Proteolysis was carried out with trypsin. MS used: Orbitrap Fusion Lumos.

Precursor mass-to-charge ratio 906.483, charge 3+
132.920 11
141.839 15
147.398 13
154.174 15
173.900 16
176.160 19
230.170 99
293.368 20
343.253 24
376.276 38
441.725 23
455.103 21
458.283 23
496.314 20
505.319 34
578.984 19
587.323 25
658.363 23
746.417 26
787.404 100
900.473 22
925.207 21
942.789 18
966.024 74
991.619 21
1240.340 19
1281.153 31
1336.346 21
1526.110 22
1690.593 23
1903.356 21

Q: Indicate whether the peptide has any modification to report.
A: Yes (a TMT 6/10/11-plex tag on the N-terminus, a TMT 6/10/11-plex tag on K15 and a TMT 6/10/11-plex tag on K17).

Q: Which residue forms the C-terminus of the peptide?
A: Lysine [K].

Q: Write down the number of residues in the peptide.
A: The peptide has 17 residues.

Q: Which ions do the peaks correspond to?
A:
  376.276 y(1) +K[TMT6plex]
  505.319 y(2) +E
  991.619 y(4) +EK[TMT6plex]
  496.314 y(4)^2
  746.417 y(8)^2
  966.024 y(12)^2
  343.253 b(1) +[TMT6plex]-I
  458.283 b(2) +D
  587.323 b(3) +E
  658.363 b(4) +A
  787.404 b(5) +E
  900.473 precursor-H2O^3
  230.170 cleaved tag

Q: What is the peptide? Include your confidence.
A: [TMT6plex]-IDEAEPLNDEELEEK[TMT6plex]EK[TMT6plex] 0.99

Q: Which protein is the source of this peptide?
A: SNF2 related chromatin remodeling ATPase 5 (SMARCA5, A0A8C0MPS3), residues 820 to 836; the same sequence is also encoded elsewhere (other genes: 1).

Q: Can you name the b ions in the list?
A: b1, b2, b3, b4 and b5.

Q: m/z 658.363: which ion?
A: The annotation at m/z 658.363 is b(4), which stands for the first 4 residues (IDEA), charge 1+.

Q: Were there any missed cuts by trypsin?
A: The chain stayed uncut after K15, which makes 1.